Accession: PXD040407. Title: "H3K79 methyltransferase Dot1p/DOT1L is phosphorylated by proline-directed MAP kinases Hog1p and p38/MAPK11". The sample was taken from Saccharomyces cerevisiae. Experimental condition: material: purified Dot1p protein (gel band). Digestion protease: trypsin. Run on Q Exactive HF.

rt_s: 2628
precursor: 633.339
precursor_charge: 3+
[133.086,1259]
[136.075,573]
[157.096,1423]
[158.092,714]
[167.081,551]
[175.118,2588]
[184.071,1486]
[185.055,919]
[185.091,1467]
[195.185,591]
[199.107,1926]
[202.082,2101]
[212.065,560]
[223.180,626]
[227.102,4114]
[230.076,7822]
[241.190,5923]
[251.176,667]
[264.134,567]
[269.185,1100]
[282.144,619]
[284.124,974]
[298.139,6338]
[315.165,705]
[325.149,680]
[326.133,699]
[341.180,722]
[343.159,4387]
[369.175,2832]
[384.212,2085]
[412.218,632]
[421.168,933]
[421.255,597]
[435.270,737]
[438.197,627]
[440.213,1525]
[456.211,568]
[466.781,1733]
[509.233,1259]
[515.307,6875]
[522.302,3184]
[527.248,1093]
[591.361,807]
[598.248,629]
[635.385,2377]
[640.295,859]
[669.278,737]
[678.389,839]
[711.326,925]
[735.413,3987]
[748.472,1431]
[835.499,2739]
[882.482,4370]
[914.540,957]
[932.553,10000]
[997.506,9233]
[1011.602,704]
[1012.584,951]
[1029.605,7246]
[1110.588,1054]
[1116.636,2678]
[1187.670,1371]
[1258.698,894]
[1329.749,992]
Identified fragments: 932.55 is y8, 230.08 is b2, 1029.61 is y9, 515.31 is y9^2+, 298.14 is internal PEA, 343.16 is b3, 227.10 is internal PE, 522.30 is y4, 369.18 is internal PEAA, 835.50 is y7, 1116.64 is y10, 175.12 is y1, 635.39 is y5, 202.08 is a2, 199.11 is internal PE-28, 466.78 is y8^2+, 440.21 is b4, 185.09 is internal SP, 748.47 is y6, 157.10 is internal SP-28, 1187.67 is y11, 1329.75 is y13, 914.54 is y8-18, 1012.58 is y9-17, 711.33 is b7, 640.30 is b6, 435.27 is y3, 158.09 is y1-17, 315.17 is a3, 1011.60 is y9-18, 326.13 is b3-17, 325.15 is b3-18, 412.22 is a4, 282.14 is internal SPP, 264.13 is internal SPP-18, 212.07 is b2-18, 167.08 is internal SP-18
Candidate sequences: {"NDIPEAAASPPSLLSFLR": "99%"}
Modifications: none
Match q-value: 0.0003
Protein: Oxysterol-binding protein homolog 3 (OSH3, P38713)
Location: 631-648
Order taken from the database: N1-D2, F16-L17